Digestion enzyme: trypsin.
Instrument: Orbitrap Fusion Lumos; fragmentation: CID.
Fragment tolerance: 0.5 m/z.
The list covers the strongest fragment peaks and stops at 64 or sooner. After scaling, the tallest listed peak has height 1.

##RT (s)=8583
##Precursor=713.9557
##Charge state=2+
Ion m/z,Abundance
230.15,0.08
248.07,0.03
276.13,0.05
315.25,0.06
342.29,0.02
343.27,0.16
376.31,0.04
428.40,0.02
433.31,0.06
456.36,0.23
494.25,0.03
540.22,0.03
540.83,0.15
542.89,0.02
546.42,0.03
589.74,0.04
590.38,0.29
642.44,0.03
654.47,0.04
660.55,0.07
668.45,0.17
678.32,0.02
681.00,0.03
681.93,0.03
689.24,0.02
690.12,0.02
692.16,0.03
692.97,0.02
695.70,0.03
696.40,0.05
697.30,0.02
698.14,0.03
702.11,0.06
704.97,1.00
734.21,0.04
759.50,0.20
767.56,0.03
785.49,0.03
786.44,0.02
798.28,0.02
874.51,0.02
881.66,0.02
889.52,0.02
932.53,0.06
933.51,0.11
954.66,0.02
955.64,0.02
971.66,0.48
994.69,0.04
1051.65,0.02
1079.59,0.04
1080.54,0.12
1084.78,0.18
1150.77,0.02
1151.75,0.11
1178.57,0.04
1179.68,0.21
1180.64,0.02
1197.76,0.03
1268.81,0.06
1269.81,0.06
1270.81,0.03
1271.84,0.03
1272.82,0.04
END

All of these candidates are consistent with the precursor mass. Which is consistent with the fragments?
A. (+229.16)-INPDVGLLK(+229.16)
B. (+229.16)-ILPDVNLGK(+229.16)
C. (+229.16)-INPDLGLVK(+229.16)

Best fit: B
The matched b and y ions number 5 for A, 16 for B and 5 for C.

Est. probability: 0.99
Marked peaks: 315.25 = a1, 343.27 = b1, 376.31 = y1, 428.40 = a2, 433.31 = y2, 456.36 = b2, 546.42 = y3, 642.44 = y4-H2O, 660.55 = y4, 668.45 = b4, 704.97 = precursor-H2O++, 759.50 = y5, 767.56 = b5, 874.51 = y6, 881.66 = b6, 954.66 = y7-NH3, 971.66 = y7, 994.69 = b7, 1051.65 = b8, 1084.78 = y8